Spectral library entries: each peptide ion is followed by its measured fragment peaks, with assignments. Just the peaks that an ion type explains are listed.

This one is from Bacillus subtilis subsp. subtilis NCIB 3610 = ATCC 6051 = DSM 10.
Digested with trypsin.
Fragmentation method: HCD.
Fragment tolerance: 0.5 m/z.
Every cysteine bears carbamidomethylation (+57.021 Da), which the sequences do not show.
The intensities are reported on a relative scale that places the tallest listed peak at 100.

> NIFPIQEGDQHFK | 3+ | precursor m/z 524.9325
BEGIN PEAKS
211.07 -> 98 (b2-NH3)
228.14 -> 43 (b2)
294.19 -> 20 (y2)
375.12 -> 24 (b3)
421.97 -> 16 (b7^2 or y7-H2O^2)
431.07 -> 13 (y3 or y7^2)
551.18 -> 14 (y9^2)
599.92 -> 92 (y10^2)
673.64 -> 100 (y11^2)
731.15 -> 33 (y6)
860.26 -> 27 (y7)
988.38 -> 28 (y8)
989.44 -> 12 (y8 iso1)
END PEAKS
Conf.: 99%

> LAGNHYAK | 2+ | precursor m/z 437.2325
BEGIN PEAKS
218.12 -> 10 (y2)
242.10 -> 3 (b3)
345.37 -> 25 (y6^2)
363.15 -> 3 (y3-H2O)
380.98 -> 83 (y3 or y7^2)
465.19 -> 5 (a5)
493.18 -> 5 (b5)
518.23 -> 16 (y4)
614.20 -> 17 (y5-H2O)
632.21 -> 11 (y5)
656.24 -> 6 (b6)
672.21 -> 14 (y6-NH3)
673.16 -> 3 (y6-NH3 iso1)
689.16 -> 91 (y6)
690.13 -> 28 (y6 iso1)
727.28 -> 6 (b7)
728.31 -> 3 (b7 iso1)
760.30 -> 100 (y7)
761.34 -> 29 (y7 iso1)
END PEAKS
Conf.: 99%

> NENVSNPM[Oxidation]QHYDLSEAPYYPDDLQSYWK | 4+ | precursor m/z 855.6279
BEGIN PEAKS
216.13 -> 31 (a2)
226.07 -> 18 (b2-H2O)
244.07 -> 42 (b2)
333.11 -> 23 (y2)
341.09 -> 16 (b3-NH3)
358.05 -> 38 (b3)
457.15 -> 31 (b4)
576.36 -> 100 (y9^2)
583.20 -> 22 (y4)
657.80 -> 25 (y10^2)
711.42 -> 17 (y5)
888.02 -> 27 (y14^2 or b15^2)
923.58 -> 21 (b16^2)
939.31 -> 15 (y7)
1054.32 -> 17 (y8)
1151.46 -> 87 (y9)
1152.48 -> 65 (y9 iso1)
END PEAKS
Conf.: 99%

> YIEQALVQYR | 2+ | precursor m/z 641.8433
BEGIN PEAKS
249.19 -> 70 (a2)
277.14 -> 19 (b2)
338.20 -> 10 (y2)
466.23 -> 20 (y3)
565.19 -> 24 (y4)
678.22 -> 23 (y5)
749.35 -> 32 (y6)
877.56 -> 100 (y7)
1006.43 -> 46 (y8)
1007.43 -> 19 (y8 iso1)
END PEAKS
Conf.: 99%

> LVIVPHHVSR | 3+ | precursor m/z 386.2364
BEGIN PEAKS
213.16 -> 51 (b2)
262.17 -> 9 (y2)
318.50 -> 91 (y5^2)
357.90 -> 34 (y6-H2O^2)
361.25 -> 24 (y3)
362.24 -> 6 (y3 iso1)
366.70 -> 100 (y6^2)
498.20 -> 86 (y4)
499.23 -> 32 (y4 iso1)
635.22 -> 18 (y5)
732.24 -> 82 (y6)
END PEAKS
Conf.: 99%